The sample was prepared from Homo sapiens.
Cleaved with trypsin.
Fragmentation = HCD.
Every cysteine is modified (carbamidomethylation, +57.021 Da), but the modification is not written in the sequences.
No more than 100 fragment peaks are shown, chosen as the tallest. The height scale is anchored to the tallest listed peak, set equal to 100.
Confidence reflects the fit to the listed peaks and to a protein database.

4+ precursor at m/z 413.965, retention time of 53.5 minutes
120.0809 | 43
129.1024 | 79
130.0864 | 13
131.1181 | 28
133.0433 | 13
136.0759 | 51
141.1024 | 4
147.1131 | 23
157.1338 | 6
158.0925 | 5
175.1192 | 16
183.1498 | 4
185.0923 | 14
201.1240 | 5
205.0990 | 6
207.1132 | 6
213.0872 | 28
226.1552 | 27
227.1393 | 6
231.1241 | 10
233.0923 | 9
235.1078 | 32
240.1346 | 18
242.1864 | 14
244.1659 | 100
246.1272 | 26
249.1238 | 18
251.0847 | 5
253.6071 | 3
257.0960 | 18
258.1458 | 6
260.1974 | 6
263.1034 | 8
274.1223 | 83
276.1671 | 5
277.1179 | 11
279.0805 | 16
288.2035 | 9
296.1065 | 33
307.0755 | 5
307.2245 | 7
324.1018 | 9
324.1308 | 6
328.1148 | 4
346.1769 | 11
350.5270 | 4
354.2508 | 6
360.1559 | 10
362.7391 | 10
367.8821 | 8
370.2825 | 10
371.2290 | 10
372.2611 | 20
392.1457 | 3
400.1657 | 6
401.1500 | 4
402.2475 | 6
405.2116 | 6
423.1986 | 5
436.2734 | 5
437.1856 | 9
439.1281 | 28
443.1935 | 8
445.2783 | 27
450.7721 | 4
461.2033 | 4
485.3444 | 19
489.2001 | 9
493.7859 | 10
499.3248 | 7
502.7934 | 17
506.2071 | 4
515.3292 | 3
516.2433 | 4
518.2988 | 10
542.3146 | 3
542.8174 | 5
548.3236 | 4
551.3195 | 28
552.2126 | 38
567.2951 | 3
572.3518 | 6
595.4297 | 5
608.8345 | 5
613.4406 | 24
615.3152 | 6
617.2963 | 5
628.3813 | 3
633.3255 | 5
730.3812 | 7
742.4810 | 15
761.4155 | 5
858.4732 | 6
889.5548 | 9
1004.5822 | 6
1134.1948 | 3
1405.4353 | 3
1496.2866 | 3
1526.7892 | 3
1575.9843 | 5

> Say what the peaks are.
120.0809 [immonium F], 129.1024 [y1-H2O+], 130.0864 [y1-NH3+], 133.0433 [immonium C(cam)], 136.0759 [immonium Y], 147.1131 [y1+], 185.0923 [int DP-CO], 213.0872 [int DP], 226.1552 [y2-H2O+], 227.1393 [y2-NH3+], 235.1078 [int DF-CO], 240.1346 [int EK-H2O], 242.1864 [int KL], 244.1659 [y2+], 246.1272 [a2+], 249.1238 [int FE-CO], 258.1458 [int EK], 263.1034 [int DF], 274.1223 [b2+], 277.1179 [int FE], 296.1065 [int CY-CO], 307.2245 [y5++], 324.1018 [int CY], 328.1148 [int DPD], 354.2508 [y3-H2O+], 360.1559 [int PDF], 362.7391 [y6-H2O++], 367.8821 [y9+++], 370.2825 [int KLK], 371.2290 [int EKL], 372.2611 [y3+], 392.1457 [int DFE], 405.2116 [int FEK], 436.2734 [y7-H2O++], 437.1856 [b3+], 439.1281 [int CYD], 445.2783 [y7++], 485.3444 [y4+], 489.2001 [int PDFE], 493.7859 [y8-H2O++], 499.3248 [int EKLK], 502.7934 [y8++], 518.2988 [int FEKL], 542.3146 [y9-H2O++], 551.3195 [y9++], 552.2126 [b4+], 608.8345 [y10++], 613.4406 [y5+], 617.2963 [int PDFEK], 730.3812 [int PDFEKL], 742.4810 [y6+], 889.5548 [y7+], 1004.5822 [y8+]

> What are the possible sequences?
LCYDPDFEKLKPK
Certainty: high

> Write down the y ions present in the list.
y1, y2, y3, y4, y5, y6, y7, y8, y9 and y10.

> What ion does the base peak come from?
That peak, m/z 244.1659, is y2+: the last 2 residues (PK), charge 1+.

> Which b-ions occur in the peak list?
b2, b3 and b4.

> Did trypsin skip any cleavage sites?
Missed sites: 1, after K9.